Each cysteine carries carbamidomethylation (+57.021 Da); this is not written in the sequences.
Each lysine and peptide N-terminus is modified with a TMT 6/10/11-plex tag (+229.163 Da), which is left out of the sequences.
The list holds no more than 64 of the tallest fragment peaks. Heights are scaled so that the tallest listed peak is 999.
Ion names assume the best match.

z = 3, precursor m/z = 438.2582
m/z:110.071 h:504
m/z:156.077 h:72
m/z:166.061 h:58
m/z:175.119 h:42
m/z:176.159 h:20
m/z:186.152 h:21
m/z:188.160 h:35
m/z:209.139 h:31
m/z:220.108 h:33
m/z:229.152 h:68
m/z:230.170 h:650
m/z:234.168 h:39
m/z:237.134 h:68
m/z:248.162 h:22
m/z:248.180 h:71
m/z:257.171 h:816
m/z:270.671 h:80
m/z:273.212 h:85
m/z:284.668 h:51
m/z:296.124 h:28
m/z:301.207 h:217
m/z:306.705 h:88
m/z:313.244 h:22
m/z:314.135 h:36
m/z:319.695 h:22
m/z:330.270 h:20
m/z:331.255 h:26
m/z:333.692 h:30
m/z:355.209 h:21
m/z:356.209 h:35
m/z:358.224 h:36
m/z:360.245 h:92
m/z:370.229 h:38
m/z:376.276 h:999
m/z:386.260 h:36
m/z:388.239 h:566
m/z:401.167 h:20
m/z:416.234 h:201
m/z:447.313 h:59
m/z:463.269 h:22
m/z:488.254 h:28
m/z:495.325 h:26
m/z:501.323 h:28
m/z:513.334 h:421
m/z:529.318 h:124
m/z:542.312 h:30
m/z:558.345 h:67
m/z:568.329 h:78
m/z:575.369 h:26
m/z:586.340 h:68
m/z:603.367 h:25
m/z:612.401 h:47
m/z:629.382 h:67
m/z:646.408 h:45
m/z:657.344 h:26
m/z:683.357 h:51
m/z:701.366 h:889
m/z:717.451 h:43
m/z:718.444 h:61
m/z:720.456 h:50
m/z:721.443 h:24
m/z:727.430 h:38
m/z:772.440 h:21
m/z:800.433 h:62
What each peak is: {"imm H": 110.071, "int(VH-CO)": 209.139, "cleaved tag": 230.170, "int(VH)": 237.134, "y2++": 257.171, "a1+": 273.212, "int(PTD-H2O)": 296.124, "b1+": 301.207, "y3++": 306.705, "int(PTD)": 314.135, "y4-H2O++": 355.209, "a2+": 360.245, "b2-H2O+": 370.229, "y1+": 376.276, "b2+": 388.239, "int(SPTD)": 401.167, "y6++": 463.269, "y2-H2O+": 495.325, "y2+": 513.334, "a4+": 558.345, "b4-H2O+": 568.329, "b4+": 586.340, "y3+": 612.401, "b5-H2O+": 683.357, "b5+": 701.366, "y4+": 727.430, "a6+": 772.440, "b6+": 800.433}
Hits: {"ASPTDVHK": "almost certain"}
Calculated mass: 1311.7552 Da
Bond coverage: 6 of 7
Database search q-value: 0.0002
Precursor neutral mass: 1311.753 Da
Residues whose order the peaks leave open: P3-T4

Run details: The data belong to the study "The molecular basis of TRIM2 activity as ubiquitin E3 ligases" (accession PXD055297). Species listed for the study: Homo sapiens and Mus musculus. Sample conditions: method: TMT isobaric labelling, high pH reversed-phase fractionation, nanoLC-MS/MS DDA; fraction: fraction 10. Digested with trypsin. The data were collected using HCD fragmentation.